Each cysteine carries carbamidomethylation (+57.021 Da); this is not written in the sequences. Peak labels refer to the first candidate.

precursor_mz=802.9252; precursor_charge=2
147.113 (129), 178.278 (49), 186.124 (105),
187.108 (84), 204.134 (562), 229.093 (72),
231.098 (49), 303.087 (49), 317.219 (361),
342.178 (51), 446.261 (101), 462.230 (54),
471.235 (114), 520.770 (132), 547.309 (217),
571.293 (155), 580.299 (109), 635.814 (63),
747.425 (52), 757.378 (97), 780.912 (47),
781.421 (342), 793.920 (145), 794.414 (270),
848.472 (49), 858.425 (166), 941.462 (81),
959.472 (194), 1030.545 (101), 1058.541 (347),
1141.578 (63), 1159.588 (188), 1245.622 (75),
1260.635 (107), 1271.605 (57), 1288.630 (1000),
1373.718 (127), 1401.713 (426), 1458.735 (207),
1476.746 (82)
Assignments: y1 = 147.113, y2 = 204.134, y3 = 317.219, y4 = 446.261, y5 = 547.309, y7 = 747.425, y8 = 848.472, b2 = 229.093, b3 = 342.178, b6 = 757.378, b7 = 858.425, b8 = 959.472, b9 = 1058.541, b10 = 1159.588, b10++ = 580.299, b11 = 1288.630, b12 = 1401.713, b13 = 1458.735, y2-H2O = 186.124, y2-NH3 = 187.108, b8-H2O = 941.462, b8-H2O++ = 471.235, b9-H2O++ = 520.770, b10-H2O = 1141.578, b10-H2O++ = 571.293, b11-NH3 = 1271.605, b11-H2O++ = 635.814, a9 = 1030.545, a11 = 1260.635, a12 = 1373.718, precursor-H2O++ = 793.920, precursor-NH3++ = 794.414, int TE = 231.098
Candidate: (carb)-GQICRVTTVTEIGK (prob. 0.85)
Mods: carbamylation on the N-terminus | Formula: C66H117N21O23S | Calculated monoisotopic mass: 1603.8352 Da | Cleavages seen: 10 of 13 | Order not shown by the fragments: G1-Q2, C4-V6

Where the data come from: Organisms in this study: Homo sapiens and Mus musculus. PAC digest on HILIC beads (KingFisher) with trypsin; nanoLC on 25 cm Aurora C18 column, 70 min gradient; Orbitrap Fusion Lumos, DIA mode (45 windows). The sample: genotype: JMJD5 catalytically dead mutant. For digestion, trypsin was used. MS/MS on Orbitrap Fusion Lumos, fragmentation by HCD.